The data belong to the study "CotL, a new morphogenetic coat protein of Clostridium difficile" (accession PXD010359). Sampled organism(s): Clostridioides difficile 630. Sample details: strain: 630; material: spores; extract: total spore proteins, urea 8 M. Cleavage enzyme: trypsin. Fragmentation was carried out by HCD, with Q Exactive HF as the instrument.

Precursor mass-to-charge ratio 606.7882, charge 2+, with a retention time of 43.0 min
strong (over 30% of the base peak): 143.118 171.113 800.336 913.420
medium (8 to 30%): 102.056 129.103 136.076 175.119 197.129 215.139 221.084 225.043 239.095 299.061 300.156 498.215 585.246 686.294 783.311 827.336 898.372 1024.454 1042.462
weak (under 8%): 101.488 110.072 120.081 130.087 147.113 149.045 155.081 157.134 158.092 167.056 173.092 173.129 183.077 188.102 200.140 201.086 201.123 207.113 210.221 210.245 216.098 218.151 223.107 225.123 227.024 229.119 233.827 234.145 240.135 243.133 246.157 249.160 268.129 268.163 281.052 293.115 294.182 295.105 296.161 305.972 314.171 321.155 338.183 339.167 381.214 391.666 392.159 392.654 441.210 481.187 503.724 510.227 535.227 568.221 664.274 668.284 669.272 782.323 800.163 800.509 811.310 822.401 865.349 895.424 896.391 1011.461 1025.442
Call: GIEINTSC[Carbamidomethyl]YR
Estimated probability: 0.99
PTMs: carbamidomethylation on C8; Chemical formula: C50H81N15O18S; Error: +1.1 ppm; Matched intensity: 67%; Source protein: Histidinol-phosphatase (CD630_10690, Q18AS0); Protein positions: 187-196; Taxon: Clostridioides difficile; Measured neutral mass: 1211.562 Da; Order not fixed by the main ion series: G1-I2
Annotation: imm(E) (102.056), imm(Y) (136.076), a(2) (143.118), y(1)-NH3 (158.092), b(2) (171.113), y(1) (175.119), int. NT-CO (188.102), int. IE-CO (215.139), int. NT (216.098), int. IE-H2O (225.123), int. IE (243.133), b(3) (300.156), y(2)-NH3 (321.155), y(2) (338.183), y(6)-H2O^2+ (391.666), y(6)-NH3^2+ (392.159), y(3)-NH3 (481.187), y(3) (498.215), y(4)-NH3 (568.221), y(4) (585.246), y(5)-H2O (668.284), y(5)-NH3 (669.272), y(5) (686.294), y(6)-H2O (782.323), y(6)-NH3 (783.311), y(6) (800.336), y(7)-NH3 (896.391), y(7) (913.420), y(8)-H2O (1024.454), y(8)-NH3 (1025.442), y(8) (1042.462)